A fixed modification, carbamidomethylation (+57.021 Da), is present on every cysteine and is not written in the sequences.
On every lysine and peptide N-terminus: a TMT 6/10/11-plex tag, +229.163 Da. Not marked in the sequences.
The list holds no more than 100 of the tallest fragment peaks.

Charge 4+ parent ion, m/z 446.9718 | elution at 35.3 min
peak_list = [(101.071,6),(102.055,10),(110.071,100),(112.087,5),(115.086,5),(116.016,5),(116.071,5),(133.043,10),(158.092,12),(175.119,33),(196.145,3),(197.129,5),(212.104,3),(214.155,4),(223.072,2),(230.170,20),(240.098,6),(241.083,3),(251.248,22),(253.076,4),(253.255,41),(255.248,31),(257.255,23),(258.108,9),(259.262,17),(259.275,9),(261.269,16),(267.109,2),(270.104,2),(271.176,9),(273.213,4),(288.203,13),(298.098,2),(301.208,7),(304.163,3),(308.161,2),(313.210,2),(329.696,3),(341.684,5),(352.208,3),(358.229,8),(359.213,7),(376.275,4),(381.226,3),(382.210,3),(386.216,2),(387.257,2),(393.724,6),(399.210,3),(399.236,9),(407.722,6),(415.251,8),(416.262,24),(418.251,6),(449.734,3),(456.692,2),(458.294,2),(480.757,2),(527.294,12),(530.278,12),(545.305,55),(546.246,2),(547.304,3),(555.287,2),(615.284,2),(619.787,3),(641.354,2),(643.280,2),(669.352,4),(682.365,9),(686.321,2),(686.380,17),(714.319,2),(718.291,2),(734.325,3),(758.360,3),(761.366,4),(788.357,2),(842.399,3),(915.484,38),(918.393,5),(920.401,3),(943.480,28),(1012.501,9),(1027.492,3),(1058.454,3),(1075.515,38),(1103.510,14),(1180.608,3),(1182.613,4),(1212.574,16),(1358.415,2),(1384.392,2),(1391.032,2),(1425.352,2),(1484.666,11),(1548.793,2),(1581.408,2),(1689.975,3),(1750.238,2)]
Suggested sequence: AGGDRQECHEQIR
Estimated confidence: 0.99
Calculated mass: 1783.8587 Da
Mass error: -0.3 ppm
Explained intensity: 62%
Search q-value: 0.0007
Protein match: Adenylosuccinate lyase (MGAL_10B092262B, A0A8B6DEM0)
Species: Mytilus galloprovincialis
Neutral mass: 1783.858 Da
Labelled peaks:
| m/z | ion |
|---|---|
| 175.119 | y1+ |
| 288.203 | y2+ |
| 416.262 | y3+ |
| 545.305 | y4+ |
| 682.365 | y5+ |
| 341.684 | y5++ |
| 842.399 | y6+ |
| 1484.666 | y12+ |
| 301.208 | b1+ |
| 358.229 | b2+ |
| 415.251 | b3+ |
| 530.278 | b4+ |
| 686.380 | b5+ |
| 407.722 | b6++ |
| 943.480 | b7+ |
| 1103.510 | b8+ |
| 158.092 | y1-NH3+ |
| 271.176 | y2-NH3+ |
| 399.236 | y3-NH3+ |
| 527.294 | y4-H2O+ |
| 619.787 | y9-NH3++ |
| 734.325 | y12-NH3++ |
| 669.352 | b5-NH3+ |
| 399.210 | b6-NH3++ |
| 273.213 | a1+ |
| 387.257 | a3+ |
| 915.484 | a7+ |
| 1075.515 | a8+ |
| 240.098 | int. QE-H2O |
| 258.108 | int. QE |
| 267.109 | int. HE |
| 270.104 | int. CH-CO |
| 298.098 | int. CH |
| 101.071 | imm Q |
| 102.055 | imm E |
| 110.071 | imm H |
| 112.087 | imm R-NH3 |
| 133.043 | imm C(cam) |
| 230.170 | tag ion |

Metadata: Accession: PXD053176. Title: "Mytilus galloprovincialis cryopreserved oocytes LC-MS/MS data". In terms of species, the sample is from Mytilus galloprovincialis. Conditions of this sample: material: oocytes; multiplexed conditions: seawater control, DMSO 1.5 M, ethylene glycol 1.5 M, each cryoprotectant with flash freezing or monitored slow freezing; fraction: 1. Enzyme: trypsin. MS used: LTQ Orbitrap Elite.